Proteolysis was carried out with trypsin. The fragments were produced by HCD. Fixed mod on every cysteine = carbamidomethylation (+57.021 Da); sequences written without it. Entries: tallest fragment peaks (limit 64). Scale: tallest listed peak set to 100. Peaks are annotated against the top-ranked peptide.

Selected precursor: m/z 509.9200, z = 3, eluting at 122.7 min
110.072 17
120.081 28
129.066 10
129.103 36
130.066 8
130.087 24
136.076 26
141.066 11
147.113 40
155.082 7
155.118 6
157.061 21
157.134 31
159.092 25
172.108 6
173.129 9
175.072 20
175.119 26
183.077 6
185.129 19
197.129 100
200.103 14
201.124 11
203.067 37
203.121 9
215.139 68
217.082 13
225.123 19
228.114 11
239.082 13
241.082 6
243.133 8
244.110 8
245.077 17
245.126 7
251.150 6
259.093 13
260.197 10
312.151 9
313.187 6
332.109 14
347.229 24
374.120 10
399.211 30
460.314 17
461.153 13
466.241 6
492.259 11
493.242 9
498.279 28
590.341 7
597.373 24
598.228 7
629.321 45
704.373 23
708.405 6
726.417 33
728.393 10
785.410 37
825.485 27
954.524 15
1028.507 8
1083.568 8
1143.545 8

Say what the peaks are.
110.072  Imm-H
129.103  y1-H2O
130.087  y1-NH3
147.113  y1
215.139  a2
225.123  b2-H2O
243.133  b2
260.197  y2
332.109  SDE internal
347.229  y3
374.120  DEE internal
460.314  y4
461.153  SDEE internal
597.373  y5
708.405  y6-H2O
726.417  y6
825.485  y7
954.524  y8
1083.568  y9

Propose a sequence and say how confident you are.
ELSDEEVEHLSLK
Estimated probability: 0.90

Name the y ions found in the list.
y1, y2, y3, y4, y5, y6, y7, y8 and y9.

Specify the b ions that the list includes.
b2.